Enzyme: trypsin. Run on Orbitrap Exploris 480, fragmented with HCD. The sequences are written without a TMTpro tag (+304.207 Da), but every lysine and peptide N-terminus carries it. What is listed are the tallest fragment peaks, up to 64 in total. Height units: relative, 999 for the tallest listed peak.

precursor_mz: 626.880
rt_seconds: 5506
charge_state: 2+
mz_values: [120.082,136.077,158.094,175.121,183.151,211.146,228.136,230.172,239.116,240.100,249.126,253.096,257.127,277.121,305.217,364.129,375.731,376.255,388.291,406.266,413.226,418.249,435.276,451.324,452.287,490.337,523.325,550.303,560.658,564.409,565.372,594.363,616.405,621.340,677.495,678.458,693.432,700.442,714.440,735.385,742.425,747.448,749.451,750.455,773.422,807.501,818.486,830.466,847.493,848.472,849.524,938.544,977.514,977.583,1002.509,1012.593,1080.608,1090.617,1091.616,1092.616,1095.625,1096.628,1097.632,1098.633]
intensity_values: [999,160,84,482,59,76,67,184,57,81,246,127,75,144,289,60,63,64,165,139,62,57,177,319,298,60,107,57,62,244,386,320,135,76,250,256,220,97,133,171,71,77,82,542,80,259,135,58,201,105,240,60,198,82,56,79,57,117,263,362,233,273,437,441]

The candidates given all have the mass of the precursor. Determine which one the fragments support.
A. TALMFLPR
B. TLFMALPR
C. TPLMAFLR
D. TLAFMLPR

Option C.

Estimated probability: 99%
Ion assignments: imm. F at 120.082, y1 at 175.121, tag ion at 305.217, y7 at 847.493, y3 at 435.276, b1 at 406.266, b3 at 616.405, b5 at 818.486, y1-NH3 at 158.094, b4 at 747.448, internal-PLMA at 413.226, y7-NH3 at 830.466, y3-NH3 at 418.249